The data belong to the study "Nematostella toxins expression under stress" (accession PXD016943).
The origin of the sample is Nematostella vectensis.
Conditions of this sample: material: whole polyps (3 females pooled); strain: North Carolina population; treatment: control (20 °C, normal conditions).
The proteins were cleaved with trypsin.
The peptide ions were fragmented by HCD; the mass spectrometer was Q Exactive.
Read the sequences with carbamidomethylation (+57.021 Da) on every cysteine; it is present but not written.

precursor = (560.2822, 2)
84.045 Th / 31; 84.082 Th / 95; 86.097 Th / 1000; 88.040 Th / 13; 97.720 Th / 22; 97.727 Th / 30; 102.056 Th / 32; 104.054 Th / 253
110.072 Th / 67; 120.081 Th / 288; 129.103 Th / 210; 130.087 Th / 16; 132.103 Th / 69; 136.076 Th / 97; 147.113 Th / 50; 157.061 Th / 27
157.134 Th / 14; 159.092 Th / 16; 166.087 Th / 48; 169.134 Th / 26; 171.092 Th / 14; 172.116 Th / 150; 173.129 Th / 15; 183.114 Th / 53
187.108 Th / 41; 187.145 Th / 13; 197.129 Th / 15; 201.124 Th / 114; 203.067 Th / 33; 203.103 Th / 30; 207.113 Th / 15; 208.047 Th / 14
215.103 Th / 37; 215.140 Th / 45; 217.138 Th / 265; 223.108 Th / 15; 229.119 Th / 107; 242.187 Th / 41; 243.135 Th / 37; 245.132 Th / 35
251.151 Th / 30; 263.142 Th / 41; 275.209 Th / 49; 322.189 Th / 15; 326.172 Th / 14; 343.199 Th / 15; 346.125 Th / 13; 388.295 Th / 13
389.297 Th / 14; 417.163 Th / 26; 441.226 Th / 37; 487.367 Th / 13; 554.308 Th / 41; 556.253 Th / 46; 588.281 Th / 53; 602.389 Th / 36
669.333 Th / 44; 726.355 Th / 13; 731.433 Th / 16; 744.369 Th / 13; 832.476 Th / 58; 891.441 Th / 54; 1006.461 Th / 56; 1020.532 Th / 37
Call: IDFGVHIDGF
Confidence in the match: fairly confident, 90%
Mods: none | Elemental formula: C53H74N12O15 | Monoisotopic mass: 1118.5397 Da | Precursor error: +9.1 ppm | Explained intensity: 46% | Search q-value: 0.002 | Protein match: Peptidase M24 domain-containing protein (NEMVEDRAFT_v1g171629, A7SKM1) | Location: 112-121 | Species: Nematostella vectensis | Termini: one end was not made by the enzyme
Identified fragments:
84.045 Th / 31 "?"; 84.082 Th / 95 "?"; 86.097 Th / 1000 "Imm-L/I"; 88.040 Th / 13 "Imm-D"; 97.720 Th / 22 "?"; 97.727 Th / 30 "?"; 102.056 Th / 32 "?"; 104.054 Th / 253 "?"
110.072 Th / 67 "Imm-H"; 120.081 Th / 288 "Imm-F"; 129.103 Th / 210 "?"; 130.087 Th / 16 "?"; 132.103 Th / 69 "?"; 136.076 Th / 97 "?"; 147.113 Th / 50 "?"; 157.061 Th / 27 "?"
157.134 Th / 14 "?"; 159.092 Th / 16 "?"; 166.087 Th / 48 "y1"; 169.134 Th / 26 "?"; 171.092 Th / 14 "?"; 172.116 Th / 150 "?"; 173.129 Th / 15 "?"; 183.114 Th / 53 "?"
187.108 Th / 41 "?"; 187.145 Th / 13 "?"; 197.129 Th / 15 "?"; 201.124 Th / 114 "a2"; 203.067 Th / 33 "?"; 203.103 Th / 30 "?"; 207.113 Th / 15 "?"; 208.047 Th / 14 "?"
215.103 Th / 37 "?"; 215.140 Th / 45 "?"; 217.138 Th / 265 "?"; 223.108 Th / 15 "y2"; 229.119 Th / 107 "b2"; 242.187 Th / 41 "?"; 243.135 Th / 37 "?"; 245.132 Th / 35 "?"
251.151 Th / 30 "internal-HI"; 263.142 Th / 41 "?"; 275.209 Th / 49 "?"; 322.189 Th / 15 "?"; 326.172 Th / 14 "b6-18^2"; 343.199 Th / 15 "?"; 346.125 Th / 13 "?"; 388.295 Th / 13 "?"
389.297 Th / 14 "?"; 417.163 Th / 26 "?"; 441.226 Th / 37 "internal-FGVH"; 487.367 Th / 13 "?"; 554.308 Th / 41 "?"; 556.253 Th / 46 "?"; 588.281 Th / 53 "y5"; 602.389 Th / 36 "?"
669.333 Th / 44 "b6"; 726.355 Th / 13 "y7-18"; 731.433 Th / 16 "?"; 744.369 Th / 13 "y7"; 832.476 Th / 58 "?"; 891.441 Th / 54 "y8"; 1006.461 Th / 56 "y9"; 1020.532 Th / 37 "?"